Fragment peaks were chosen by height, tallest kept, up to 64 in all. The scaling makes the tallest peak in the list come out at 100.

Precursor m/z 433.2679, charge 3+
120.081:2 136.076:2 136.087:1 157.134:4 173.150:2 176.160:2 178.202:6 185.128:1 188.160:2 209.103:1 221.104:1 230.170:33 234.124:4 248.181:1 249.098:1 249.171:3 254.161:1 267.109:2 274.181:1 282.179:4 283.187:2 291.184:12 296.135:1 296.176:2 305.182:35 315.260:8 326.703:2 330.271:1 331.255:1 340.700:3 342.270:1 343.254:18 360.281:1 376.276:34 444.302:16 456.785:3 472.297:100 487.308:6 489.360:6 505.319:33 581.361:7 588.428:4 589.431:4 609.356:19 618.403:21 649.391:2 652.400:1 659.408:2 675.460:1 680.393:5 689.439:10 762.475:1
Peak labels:
  376.276 y1 +K[TMT6plex]
  505.319 y2 +E
  618.403 y3 +L
  689.439 y4 +A
  343.254 b1 +[TMT6plex]-L
  472.297 b2 +E
  609.356 b3 +H
  305.182 b3++
  680.393 b4 +A
  340.700 b4++
  487.308 y2-H2O
  296.176 b3-H2O++
  315.260 a1
  444.302 a2
  581.361 a3
  652.400 a4
  157.134 internal-AL-CO
  185.128 internal-AL
  209.103 internal-HA
  249.098 internal-EH-H2O
  267.109 internal-EH
  230.170 whole tag
Matches:
1. [TMT6plex]-LEHALEK[TMT6plex] (0.99)
Chemical formula: C53[13C]8H102N12[15N]2O16
Error: +0.9 ppm
Intensity explained: 83%
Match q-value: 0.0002
Source protein: Lipopolysaccharide-responsive and beige-like anchor protein (Lrba, Q9ESE1)
Taxon: Mus musculus
Order taken from the database: none

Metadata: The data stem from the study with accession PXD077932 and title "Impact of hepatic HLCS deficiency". Species sampled: Mus musculus. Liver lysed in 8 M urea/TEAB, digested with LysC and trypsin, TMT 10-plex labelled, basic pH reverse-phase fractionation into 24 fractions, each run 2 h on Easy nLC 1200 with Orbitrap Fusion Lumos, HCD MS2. The sample: run type: fraction series; material: liver; genotype: Hlcs floxed; time: 24 h fasted; tmt mix: eGFP-injected control and iCre-injected Hlcs liver knockout; fraction: 4. Protease for the digest: trypsin. For these measurements the instrument was Orbitrap Fusion Lumos and fragmentation was done by HCD.